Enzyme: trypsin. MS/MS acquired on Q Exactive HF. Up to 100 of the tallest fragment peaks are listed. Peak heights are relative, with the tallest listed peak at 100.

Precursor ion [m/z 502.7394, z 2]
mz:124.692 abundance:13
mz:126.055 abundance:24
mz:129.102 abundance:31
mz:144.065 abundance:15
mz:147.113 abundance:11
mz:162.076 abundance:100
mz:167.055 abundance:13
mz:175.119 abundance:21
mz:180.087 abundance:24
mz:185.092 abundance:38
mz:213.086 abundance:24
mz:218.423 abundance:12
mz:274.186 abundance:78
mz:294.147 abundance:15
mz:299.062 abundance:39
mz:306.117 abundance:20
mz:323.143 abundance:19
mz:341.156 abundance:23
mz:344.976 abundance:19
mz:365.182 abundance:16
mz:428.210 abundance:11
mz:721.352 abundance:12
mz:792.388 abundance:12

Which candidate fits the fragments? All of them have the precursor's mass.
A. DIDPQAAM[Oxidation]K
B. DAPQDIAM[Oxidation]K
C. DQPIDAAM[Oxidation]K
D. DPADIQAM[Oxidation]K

D: DPADIQAM[Oxidation]K. b and y ions with a match: 3 for A, 4 for B, 3 for C and 6 for D.

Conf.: high, 99%
Assigned peaks:
185.092,a(2)
129.102,y(1)-H2O
213.086,b(2)
365.182,y(3)
294.147,y(2)
721.352,y(6)
792.388,y(7)
147.113,y(1)
428.210,internal ADIQ